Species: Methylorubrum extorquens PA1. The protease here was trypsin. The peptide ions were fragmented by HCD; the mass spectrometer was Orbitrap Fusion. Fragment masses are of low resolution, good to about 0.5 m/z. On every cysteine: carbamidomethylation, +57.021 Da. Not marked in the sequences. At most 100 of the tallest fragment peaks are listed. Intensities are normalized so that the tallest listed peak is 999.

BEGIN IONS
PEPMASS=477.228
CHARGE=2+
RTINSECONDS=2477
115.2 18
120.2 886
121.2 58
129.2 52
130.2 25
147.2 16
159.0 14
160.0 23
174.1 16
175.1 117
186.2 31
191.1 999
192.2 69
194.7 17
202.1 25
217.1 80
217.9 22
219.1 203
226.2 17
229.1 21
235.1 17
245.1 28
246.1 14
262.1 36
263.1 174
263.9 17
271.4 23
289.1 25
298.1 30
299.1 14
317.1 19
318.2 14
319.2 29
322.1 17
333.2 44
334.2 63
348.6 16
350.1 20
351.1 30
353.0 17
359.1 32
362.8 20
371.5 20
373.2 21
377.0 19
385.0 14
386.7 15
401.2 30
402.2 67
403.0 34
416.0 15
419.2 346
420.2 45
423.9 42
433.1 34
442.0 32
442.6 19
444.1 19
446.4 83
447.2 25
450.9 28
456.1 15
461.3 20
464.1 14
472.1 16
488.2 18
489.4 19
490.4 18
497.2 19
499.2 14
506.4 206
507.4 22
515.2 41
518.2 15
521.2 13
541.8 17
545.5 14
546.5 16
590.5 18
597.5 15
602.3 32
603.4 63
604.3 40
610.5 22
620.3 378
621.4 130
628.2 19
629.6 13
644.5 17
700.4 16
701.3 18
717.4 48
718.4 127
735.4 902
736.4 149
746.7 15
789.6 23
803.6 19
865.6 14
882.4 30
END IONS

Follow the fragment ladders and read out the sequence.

In neutral form, the 2+ precursor at m/z 477.228 has a mass of 952.441 Da.

y ions in order from the C-terminus, measured from water plus a proton (19.018):
y1 175.1: +156.1 = R
y3 419.2: +244.1 = a gap (could be D + E, or F + P, or L/I + M, or M(+15.99) + P, in either order)
y4 506.4: +87.2 = S
y5 620.3: +113.9 = N
y6 735.4: +115.1 = D
y7 882.4: +147.0 = F
Remaining mass between the last y ion and MH+: 71.0 = A

b ladder as read from the N-terminus, with a proton (1.007) as the base:
b2 219.1: +218.1 = a gap (could be A + F, or A + M(+15.99), or M + S, in either order)
b3 334.2: +115.1 = D

Partial sequence: AFDNS{244.1}R.

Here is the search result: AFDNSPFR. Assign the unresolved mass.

244.1 Da is PF, whose residues add up to 244.121.
The whole peptide comes to 952.440 Da, against 952.441 measured.

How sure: 0.99
Fragment ions: 120.2 imm(F) | 175.1 y1 | 191.1 a2 | 219.1 b2 | 334.2 b3 | 401.2 y3-H2O | 402.2 y3-NH3 | 419.2 y3 | 506.4 y4 | 507.4 y4 isotope | 602.3 y5-H2O | 603.4 y5-NH3 | 620.3 y5 | 621.4 y5 isotope | 717.4 y6-H2O | 718.4 y6-NH3 | 735.4 y6 | 736.4 y6 isotope | 882.4 y7